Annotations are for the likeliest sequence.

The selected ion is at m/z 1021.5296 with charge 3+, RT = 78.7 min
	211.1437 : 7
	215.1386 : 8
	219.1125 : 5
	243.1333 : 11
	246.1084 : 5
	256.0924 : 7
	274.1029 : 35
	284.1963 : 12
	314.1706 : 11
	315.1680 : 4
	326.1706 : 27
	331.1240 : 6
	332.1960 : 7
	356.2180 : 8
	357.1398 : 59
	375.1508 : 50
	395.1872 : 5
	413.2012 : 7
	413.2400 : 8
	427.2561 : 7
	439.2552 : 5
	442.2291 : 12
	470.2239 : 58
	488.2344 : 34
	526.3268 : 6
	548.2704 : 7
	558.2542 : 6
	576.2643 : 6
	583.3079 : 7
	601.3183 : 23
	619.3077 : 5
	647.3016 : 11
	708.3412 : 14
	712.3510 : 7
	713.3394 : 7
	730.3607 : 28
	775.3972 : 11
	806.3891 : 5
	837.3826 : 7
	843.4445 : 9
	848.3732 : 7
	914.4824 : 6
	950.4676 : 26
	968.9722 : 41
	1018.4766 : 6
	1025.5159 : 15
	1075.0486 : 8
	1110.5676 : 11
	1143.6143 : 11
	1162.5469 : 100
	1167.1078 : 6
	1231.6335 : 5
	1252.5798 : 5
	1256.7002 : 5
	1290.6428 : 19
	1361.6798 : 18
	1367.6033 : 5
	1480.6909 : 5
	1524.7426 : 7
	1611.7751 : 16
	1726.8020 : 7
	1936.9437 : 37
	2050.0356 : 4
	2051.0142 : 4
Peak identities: [(211.1437, "LP internal"), (215.1386, "TL internal"), (243.1333, "LE internal"), (246.1084, "a2"), (256.0924, "b2-H2O"), (274.1029, "b2"), (284.1963, "IAV internal"), (314.1706, "EIA internal"), (326.1706, "PLD internal"), (356.2180, "LLE internal"), (357.1398, "b3-H2O"), (375.1508, "b3"), (413.2012, "PLDS internal"), (413.2400, "EIAV internal"), (427.2561, "LEIA internal"), (439.2552, "LPLD internal"), (470.2239, "b4-H2O"), (488.2344, "b4"), (576.2643, "PLDSY internal"), (583.3079, "b5-H2O"), (601.3183, "b5"), (647.3016, "PLDSYA internal"), (708.3412, "y6"), (712.3510, "b6-H2O"), (730.3607, "b6"), (806.3891, "y14^2+"), (837.3826, "y7"), (843.4445, "b7"), (914.4824, "b8"), (950.4676, "y8"), (968.9722, "y17^2+"), (1025.5159, "y18^2+"), (1075.0486, "y19^2+"), (1110.5676, "y20^2+"), (1162.5469, "y10"), (1167.1078, "y21^2+"), (1231.6335, "y22^2+"), (1290.6428, "y11"), (1361.6798, "y12"), (1524.7426, "y13"), (1611.7751, "y14"), (1726.8020, "y15"), (1936.9437, "y17"), (2050.0356, "y18")]
Peptide matches: {"[Carbamidomethyl]-TDTLLEIAVLPLDSYAKPDIEANYQGR": 0.75}
Observed mass: 3061.567 Da

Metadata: Sample organism: Escherichia coli. Digestion of the proteins employed trypsin. Which instrument and fragmentation? Q Exactive and HCD.